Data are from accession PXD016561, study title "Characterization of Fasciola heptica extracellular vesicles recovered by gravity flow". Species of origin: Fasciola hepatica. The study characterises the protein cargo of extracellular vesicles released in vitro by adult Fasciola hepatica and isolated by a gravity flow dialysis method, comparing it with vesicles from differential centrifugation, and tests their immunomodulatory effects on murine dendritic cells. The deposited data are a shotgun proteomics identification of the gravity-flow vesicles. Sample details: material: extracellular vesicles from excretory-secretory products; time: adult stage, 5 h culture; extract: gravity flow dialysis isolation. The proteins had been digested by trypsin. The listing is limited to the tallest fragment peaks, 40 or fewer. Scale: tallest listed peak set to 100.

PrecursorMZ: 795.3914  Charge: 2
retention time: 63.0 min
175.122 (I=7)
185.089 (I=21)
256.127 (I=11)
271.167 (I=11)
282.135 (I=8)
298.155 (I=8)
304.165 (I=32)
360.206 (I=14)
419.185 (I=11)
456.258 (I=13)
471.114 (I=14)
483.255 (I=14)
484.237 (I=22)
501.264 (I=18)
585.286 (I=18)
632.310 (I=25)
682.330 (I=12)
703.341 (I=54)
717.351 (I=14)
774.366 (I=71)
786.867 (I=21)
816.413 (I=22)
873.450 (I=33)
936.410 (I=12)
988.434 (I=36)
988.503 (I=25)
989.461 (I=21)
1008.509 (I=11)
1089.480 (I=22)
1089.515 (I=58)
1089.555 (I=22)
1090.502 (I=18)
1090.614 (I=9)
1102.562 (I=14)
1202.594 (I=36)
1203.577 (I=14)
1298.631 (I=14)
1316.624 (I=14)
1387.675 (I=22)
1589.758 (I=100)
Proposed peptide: TTANLTDVAANVDER - 0.99
PTMs: none; Molecular formula: C64H108N20O27; Matched intensity: 58%; Backbone bonds with an ion: 11 of 14; Source protein: Charged multivesicular body protein 5 (D915_010162, A0A4E0QW77); Residues: 12-26; Taxon: Fasciola hepatica; Stretches of unproven order: T6-D7, N11-V12
Matched peaks: 175.122 (y1), 185.089 (b2-H2O), 256.127 (b3-H2O), 304.165 (y2), 419.185 (y3), 483.255 (b5-H2O), 484.237 (b5-NH3), 501.264 (b5), 585.286 (b6-NH3), 632.310 (y5), 703.341 (y6), 717.351 (b7), 774.366 (y7), 786.867 (parent-NH3++), 816.413 (b8), 873.450 (y8), 1089.515 (y10), 1202.594 (y11), 1298.631 (y12-H2O), 1316.624 (y12), 1387.675 (y13)